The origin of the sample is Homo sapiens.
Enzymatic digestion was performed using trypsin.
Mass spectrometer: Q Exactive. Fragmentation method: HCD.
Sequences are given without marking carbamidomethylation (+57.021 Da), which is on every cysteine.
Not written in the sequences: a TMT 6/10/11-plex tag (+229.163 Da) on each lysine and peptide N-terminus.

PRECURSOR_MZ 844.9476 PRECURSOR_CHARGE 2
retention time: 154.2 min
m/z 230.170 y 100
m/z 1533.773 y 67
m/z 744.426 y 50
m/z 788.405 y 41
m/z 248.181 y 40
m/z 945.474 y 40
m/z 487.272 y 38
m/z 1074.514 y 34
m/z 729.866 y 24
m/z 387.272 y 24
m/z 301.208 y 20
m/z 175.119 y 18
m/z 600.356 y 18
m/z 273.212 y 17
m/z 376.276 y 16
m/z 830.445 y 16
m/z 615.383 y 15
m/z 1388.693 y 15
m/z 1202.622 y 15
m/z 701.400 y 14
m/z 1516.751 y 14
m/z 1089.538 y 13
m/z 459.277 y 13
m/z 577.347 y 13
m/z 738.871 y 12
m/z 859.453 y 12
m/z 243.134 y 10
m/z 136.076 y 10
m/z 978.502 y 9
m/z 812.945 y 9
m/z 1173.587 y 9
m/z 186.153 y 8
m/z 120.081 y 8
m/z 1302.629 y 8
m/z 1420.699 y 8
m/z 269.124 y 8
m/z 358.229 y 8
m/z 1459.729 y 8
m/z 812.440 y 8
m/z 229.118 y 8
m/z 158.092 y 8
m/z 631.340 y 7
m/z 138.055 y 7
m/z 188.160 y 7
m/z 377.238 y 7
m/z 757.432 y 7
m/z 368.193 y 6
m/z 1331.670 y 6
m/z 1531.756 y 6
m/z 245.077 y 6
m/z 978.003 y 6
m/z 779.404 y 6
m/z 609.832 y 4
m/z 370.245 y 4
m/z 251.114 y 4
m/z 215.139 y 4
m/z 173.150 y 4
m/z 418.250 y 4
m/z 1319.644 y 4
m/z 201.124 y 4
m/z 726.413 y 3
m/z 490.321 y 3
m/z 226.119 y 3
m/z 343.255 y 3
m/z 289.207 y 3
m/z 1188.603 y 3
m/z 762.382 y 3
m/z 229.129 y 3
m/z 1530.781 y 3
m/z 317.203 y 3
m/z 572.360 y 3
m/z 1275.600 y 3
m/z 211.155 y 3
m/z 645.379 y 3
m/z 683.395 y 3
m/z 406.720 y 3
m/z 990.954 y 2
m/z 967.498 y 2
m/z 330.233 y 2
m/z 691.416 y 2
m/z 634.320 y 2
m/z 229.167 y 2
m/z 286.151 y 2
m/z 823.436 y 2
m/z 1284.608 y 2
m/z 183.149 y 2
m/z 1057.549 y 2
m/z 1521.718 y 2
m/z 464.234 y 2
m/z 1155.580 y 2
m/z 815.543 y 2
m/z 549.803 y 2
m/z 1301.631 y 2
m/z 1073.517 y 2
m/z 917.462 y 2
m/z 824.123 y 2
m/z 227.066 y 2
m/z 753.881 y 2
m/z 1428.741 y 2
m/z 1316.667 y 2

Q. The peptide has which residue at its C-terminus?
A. Leucine or isoleucine (L/I)

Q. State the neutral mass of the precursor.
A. M = (m/z − 1.00728) × 2 = 1687.881 Da.

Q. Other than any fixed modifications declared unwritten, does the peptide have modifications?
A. No, none to report.

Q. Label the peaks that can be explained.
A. 230.170 -> cleaved tag, 744.426 -> y6, 945.474 -> b7, 487.272 -> b3, 1074.514 -> b8, 729.866 -> b11++, 387.272 -> y3, 301.208 -> b1, 600.356 -> b4, 273.212 -> a1, 830.445 -> b6, 615.383 -> y5, 1388.693 -> y12, 1202.622 -> y10, 701.400 -> b5, 1089.538 -> y9, 459.277 -> a3, 859.453 -> y7, 243.134 -> internal-EL, 1173.587 -> b9, 1302.629 -> b10, 358.229 -> b2, 812.440 -> b6-H2O, 229.118 -> internal-EV, 1331.670 -> y11, 245.077 -> internal-ED, 779.404 -> b12++, 370.245 -> y3-NH3, 215.139 -> internal-LT, 201.124 -> internal-EV-CO, 726.413 -> y6-H2O, 572.360 -> a4, 683.395 -> b5-H2O, 330.233 -> a2, 286.151 -> internal-ER, 1284.608 -> b10-H2O, 1155.580 -> b9-H2O, 227.066 -> internal-ED-H2O

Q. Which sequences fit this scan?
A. AGELTEDEVERVI (confident, 99%)

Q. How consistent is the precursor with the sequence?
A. Compared with the calculated m/z (844.9488), the error amounts to -1.5 ppm.

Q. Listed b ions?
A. b1, b2, b3, b4, b5, b6, b7, b8, b9, b10, b11 and b12.